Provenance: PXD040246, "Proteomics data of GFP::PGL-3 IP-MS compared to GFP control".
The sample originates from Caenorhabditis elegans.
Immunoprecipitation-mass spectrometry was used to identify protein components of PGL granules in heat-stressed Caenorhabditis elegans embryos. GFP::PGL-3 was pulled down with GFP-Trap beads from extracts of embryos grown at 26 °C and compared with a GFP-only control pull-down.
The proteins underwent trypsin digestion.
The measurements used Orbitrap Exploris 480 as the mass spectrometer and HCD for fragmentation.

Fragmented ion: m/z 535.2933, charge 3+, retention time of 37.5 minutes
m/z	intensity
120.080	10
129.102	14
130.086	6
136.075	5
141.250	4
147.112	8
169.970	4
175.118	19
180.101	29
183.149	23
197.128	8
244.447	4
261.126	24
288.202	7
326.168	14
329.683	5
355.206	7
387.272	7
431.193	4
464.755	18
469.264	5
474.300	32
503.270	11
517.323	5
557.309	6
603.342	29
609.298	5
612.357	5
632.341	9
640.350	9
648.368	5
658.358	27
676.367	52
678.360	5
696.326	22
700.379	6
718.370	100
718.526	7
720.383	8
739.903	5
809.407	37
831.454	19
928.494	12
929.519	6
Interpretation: KVM[+15.9949]LSTPIDESVIR
Confidence: very high
PTMs: oxidation on M3
Elemental formula: C69H122N18O23S
Calculated monoisotopic mass: 1602.8651 Da
Matched intensity: 59%
Cleavages seen: 8 of 13
Observed mass: 1602.858 Da
Labelled peaks: y1 175.118, y2 288.202, y3 387.272, y4 474.300, y5 603.342, y6 718.370, y7 831.454, y8 928.494, y8(2+) 464.755, b6 676.367, b11(2+) 609.298, b5-H2O 557.309, b6-H2O 658.358, b6-H2O(2+) 329.683, a6 648.368, internal M[+15.9949]L 261.126, internal PID 326.168